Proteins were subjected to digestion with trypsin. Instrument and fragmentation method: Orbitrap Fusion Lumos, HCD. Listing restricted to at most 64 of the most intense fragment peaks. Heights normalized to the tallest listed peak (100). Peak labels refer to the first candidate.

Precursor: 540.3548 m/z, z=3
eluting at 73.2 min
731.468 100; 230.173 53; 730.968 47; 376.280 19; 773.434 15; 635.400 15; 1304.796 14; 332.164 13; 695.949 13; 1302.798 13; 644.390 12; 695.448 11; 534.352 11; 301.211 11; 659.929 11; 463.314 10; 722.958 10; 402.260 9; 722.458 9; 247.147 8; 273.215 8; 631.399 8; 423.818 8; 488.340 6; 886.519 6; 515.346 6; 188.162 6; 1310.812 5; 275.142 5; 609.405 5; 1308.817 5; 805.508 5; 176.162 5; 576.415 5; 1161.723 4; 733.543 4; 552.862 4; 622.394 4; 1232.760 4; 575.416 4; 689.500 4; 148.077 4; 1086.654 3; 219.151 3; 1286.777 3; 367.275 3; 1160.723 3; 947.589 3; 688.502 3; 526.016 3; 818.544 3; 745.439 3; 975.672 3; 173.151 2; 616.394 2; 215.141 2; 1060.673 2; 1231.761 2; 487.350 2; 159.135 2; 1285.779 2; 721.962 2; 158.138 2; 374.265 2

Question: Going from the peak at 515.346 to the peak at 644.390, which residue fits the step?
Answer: Taking the difference yields 129.044, in agreement with glutamate (E), residue mass 129.043.

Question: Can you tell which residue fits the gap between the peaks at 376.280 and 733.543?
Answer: Observed difference: 357.263. Matching residue: lysine (K) with a TMT 6/10/11-plex tag. Residue mass: 357.258.

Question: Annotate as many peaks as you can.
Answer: 230.173 whole tag, 273.215 a1+, 301.211 b1+, 367.275 y2++, 374.265 a2+, 376.280 y1+, 402.260 b2+, 423.818 y3++, 487.350 a3+, 488.340 y4++, 515.346 b3+, 534.352 prec-H2O+++, 552.862 y5++, 609.405 y6++, 616.394 a4+, 622.394 b7++, 644.390 b4+, 659.929 y7++, 733.543 y2+, 745.439 a5+, 773.434 b5+, 886.519 b6+, 975.672 y4+

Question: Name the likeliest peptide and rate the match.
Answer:
* (tmt)-ATLEEIK(tmt)K(tmt)	confident, 99%

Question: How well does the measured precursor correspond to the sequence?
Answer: Error in ppm: +9.4 (calculated m/z 540.3497).

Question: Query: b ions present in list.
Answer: b1, b2, b3, b4, b5, b6 and b7.

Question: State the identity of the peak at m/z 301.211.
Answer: The ion observed at m/z 301.211 is b1+. It represents the first residue (A), charge 1+.